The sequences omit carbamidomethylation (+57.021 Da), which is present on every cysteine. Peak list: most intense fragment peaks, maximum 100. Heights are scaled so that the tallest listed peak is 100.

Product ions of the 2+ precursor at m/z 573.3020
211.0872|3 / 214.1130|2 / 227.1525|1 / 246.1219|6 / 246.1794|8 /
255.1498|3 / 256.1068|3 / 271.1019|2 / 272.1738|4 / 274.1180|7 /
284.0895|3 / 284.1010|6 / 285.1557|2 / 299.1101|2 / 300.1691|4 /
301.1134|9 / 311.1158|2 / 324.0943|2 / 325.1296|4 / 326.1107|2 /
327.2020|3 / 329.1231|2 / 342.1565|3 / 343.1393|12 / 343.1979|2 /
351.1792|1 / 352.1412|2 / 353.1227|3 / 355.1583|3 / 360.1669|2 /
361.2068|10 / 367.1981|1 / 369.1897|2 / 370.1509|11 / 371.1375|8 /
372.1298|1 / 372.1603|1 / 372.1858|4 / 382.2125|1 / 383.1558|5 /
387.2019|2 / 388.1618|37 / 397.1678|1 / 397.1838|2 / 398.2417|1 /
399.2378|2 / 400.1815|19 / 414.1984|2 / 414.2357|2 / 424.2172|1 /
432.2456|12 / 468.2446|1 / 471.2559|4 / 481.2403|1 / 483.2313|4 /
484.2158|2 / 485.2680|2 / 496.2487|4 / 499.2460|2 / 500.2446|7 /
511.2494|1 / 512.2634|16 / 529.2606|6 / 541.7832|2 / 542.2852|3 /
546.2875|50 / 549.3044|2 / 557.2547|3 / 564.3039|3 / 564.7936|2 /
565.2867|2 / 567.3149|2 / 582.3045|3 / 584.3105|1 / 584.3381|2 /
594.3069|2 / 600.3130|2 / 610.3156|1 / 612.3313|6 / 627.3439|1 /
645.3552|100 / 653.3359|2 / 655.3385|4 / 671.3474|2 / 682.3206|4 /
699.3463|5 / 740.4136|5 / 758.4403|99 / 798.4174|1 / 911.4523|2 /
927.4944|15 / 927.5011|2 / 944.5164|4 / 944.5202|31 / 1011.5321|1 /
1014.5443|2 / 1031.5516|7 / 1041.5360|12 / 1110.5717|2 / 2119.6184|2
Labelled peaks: 246.18 = y2 +VK, 361.21 = y3 +D, 432.25 = y4 +A, 546.29 = y5 +N, 645.36 = y6 +V, 758.44 = y7 +L, 944.52 = y8 +W, 1031.55 = y9 +S, 388.16 = b3 +NSW, 600.31 = b5 +LV, 343.20 = y3-18, 414.24 = y4-18, 529.26 = y5-17, 627.34 = y6-18, 927.49 = y8-17, 370.15 = b3-18, 371.14 = b3-17, 483.23 = b4-18, 484.22 = b4-17, 582.30 = b5-18, 360.17 = a3, 246.12 = int SW-28, 256.11 = int SW-18, 272.17 = int WL-28, 274.12 = int SW, 285.16 = int VNA, 300.17 = int WL, 301.11 = int NAD, 327.20 = int LVN, 369.19 = int SWL-18, 387.20 = int SWL, 398.24 = int LVNA, 399.24 = int WLV, 400.18 = int VNAD
Likeliest peptide: NSWLVNADVK [near certain]
Formula: C51H80N14O16
Mass error: +1.5 ppm
Cleavages seen: 8 of 9
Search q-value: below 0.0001
From protein: OmpW family outer membrane cation channel (ompW, A0A0H3C811)
Species: Caulobacter vibrioides
Order not shown by the fragments: V9-K10

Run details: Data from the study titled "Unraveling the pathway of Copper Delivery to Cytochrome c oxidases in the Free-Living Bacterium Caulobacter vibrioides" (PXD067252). Organism: Caulobacter vibrioides NA1000. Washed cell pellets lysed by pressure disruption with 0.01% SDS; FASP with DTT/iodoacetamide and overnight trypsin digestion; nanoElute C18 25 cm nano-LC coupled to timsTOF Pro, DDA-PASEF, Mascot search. The sample: strain: NA1000; material: whole cells. Proteins were subjected to digestion with trypsin. The instrument in this experiment was timsTOF Pro.